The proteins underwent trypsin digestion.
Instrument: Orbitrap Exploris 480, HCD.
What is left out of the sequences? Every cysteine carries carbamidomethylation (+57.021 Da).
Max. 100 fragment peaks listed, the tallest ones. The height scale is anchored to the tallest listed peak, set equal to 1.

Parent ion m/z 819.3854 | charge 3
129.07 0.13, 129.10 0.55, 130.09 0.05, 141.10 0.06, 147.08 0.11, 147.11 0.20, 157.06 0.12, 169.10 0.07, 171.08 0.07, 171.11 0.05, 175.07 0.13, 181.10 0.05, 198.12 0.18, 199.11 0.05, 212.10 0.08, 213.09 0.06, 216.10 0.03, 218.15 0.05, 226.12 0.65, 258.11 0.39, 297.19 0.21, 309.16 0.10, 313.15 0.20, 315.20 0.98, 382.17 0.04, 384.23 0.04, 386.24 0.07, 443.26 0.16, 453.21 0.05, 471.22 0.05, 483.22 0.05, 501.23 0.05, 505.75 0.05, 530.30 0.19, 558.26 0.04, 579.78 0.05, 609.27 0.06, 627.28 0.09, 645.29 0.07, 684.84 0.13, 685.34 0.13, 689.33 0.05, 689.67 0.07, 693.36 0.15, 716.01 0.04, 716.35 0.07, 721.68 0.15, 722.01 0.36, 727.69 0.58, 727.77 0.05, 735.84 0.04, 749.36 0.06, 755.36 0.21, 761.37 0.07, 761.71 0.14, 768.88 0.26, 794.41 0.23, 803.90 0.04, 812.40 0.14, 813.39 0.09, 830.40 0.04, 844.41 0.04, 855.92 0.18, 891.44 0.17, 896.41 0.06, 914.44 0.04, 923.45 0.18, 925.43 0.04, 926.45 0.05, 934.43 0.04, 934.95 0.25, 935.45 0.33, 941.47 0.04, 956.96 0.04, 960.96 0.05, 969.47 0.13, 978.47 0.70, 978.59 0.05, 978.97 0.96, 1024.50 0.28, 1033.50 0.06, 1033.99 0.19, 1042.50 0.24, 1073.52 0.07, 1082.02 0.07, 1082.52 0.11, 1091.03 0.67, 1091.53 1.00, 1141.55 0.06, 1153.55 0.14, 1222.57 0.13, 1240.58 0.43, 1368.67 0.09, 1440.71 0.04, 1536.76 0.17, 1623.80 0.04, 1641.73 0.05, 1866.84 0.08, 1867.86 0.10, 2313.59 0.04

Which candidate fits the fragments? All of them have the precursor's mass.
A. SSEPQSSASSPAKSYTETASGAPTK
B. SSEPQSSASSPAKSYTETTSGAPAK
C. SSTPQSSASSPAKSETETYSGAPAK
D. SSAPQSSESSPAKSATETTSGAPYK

The answer is C. Matches among the b and y ions: 3 for A, 8 for B, 27 for C and 6 for D.

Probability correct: 0.99
Annotation:
129.07: int. GA
129.10: y1-H2O+
130.09: y1-NH3+
141.10: int. PA-CO
147.08: a2+
147.11: y1+
157.06: b2-H2O+
169.10: int. PA
171.11: int. TP-CO
175.07: b2+
181.10: int. TP-H2O
198.12: int. PQ-CO
199.11: int. TP
216.10: int. QS
218.15: y2+
226.12: int. PQ
258.11: b3-H2O+
297.19: y3-H2O+
313.15: int. PQS
315.20: y3+
384.23: int. SPAK
386.24: y4+
443.26: y5+
471.22: int. PQSSA
483.22: b5-H2O+
501.23: b5+
530.30: y6+
558.26: int. PQSSAS
684.84: y13++
685.34: y13++ isotope
693.36: y7+
727.69: y22+++
761.37: y23+++
761.71: y23+++ isotope
768.88: y15++
794.41: y8+
812.40: y16++
813.39: parent-H2O+++
855.92: y17++
891.44: y18++
923.45: y9+
934.95: y19++
935.45: y19++ isotope
969.47: y20-H2O++
978.47: y20++
978.97: y20++ isotope
1024.50: y10+
1033.50: y21-H2O++
1033.99: y21-NH3++
1042.50: y21++
1082.02: y22-H2O++
1082.52: y22-H2O++ isotope
1091.03: y22++
1091.53: y22++ isotope
1141.55: y23++
1153.55: y11+
1222.57: y12-H2O+
1240.58: y12+
1368.67: y13+
1536.76: y15+
1623.80: y16+